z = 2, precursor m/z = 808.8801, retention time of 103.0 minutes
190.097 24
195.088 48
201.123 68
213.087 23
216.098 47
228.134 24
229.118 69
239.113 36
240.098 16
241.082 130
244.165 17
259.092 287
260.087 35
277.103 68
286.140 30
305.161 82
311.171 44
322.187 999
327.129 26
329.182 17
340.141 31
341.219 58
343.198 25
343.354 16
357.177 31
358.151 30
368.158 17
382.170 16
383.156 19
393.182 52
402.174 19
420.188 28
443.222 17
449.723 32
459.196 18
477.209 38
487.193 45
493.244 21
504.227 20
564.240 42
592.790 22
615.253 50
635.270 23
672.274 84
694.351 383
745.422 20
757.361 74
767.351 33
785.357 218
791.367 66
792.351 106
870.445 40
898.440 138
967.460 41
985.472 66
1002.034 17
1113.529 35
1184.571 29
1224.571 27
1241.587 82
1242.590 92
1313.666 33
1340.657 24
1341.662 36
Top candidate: HGYEQGLLSQAGVEE
Estimated probability: 99%
Modifications: none
Calculated monoisotopic mass: 1615.7478 Da
Matched intensity: 43%
Bond coverage: 12 of 14
From protein: corrinoid adenosyltransferase (btuR, Q8KDV3)
Measured neutral mass: 1615.746 Da
Order taken from the database: H1-G2
Identified fragments: 195.088: b2 | 228.134: AGV internal | 259.092: y2-H2O | 277.103: y2 | 286.140: GVE internal | 311.171: LSQ-H2O internal | 329.182: LSQ internal | 340.141: b3-H2O | 357.177: AGVE internal | 358.151: b3 | 393.182: b7²⁺ | 449.723: b8²⁺ | 459.196: a4 | 487.193: b4 | 493.244: b9²⁺ | 504.227: y5 | 592.790: b11²⁺ | 615.253: b5 | 672.274: b6 | 757.361: a7 | 767.351: b7-H2O | 785.357: b7 | 870.445: a8 | 898.440: b8 | 967.460: b9-H2O | 985.472: b9 | 1113.529: b10 | 1184.571: b11 | 1224.571: b12-NH3 | 1241.587: b12 | 1242.590: y12-NH3 | 1340.657: b13 | 1341.662: b13 isotope

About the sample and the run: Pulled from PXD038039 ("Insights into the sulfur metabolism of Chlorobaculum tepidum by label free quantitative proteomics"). The sample under study is from Chlorobaculum tepidum TLS. Sample details: material: whole cell lysate; time: 40 hours post incubation. Proteins were digested with trypsin. These are HCD spectra.